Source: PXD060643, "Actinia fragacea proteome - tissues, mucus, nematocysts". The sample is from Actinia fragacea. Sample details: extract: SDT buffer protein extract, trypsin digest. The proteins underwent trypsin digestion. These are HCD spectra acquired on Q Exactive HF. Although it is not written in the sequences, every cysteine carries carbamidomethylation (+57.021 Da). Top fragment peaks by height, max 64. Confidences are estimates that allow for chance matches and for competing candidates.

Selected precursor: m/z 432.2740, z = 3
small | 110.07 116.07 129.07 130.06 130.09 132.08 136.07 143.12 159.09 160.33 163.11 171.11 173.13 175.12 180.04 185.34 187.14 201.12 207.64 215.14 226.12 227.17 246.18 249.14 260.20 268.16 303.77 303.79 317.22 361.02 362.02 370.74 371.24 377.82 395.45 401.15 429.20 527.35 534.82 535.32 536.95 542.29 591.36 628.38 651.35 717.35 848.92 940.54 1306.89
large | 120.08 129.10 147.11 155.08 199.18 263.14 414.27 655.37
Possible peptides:
1. IIKDQGIIPGIK, probability 99%
Mass error: -1.4 ppm; Bond coverage: 9 of 11; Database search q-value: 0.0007; Order not shown by the fragments: D4-G6
Annotation: 147.11 y1 | 260.20 y2 | 317.22 y3 | 414.27 y4 | 207.64 y4++ | 527.35 y5 | 940.54 y9 | 534.82 y10++ | 591.36 y11++ | 227.17 b2 | 655.37 b6 | 129.10 y1-H2O | 130.09 y1-NH3 | 199.18 a2 | 268.16 int(IPG) | 429.20 int(KDQG)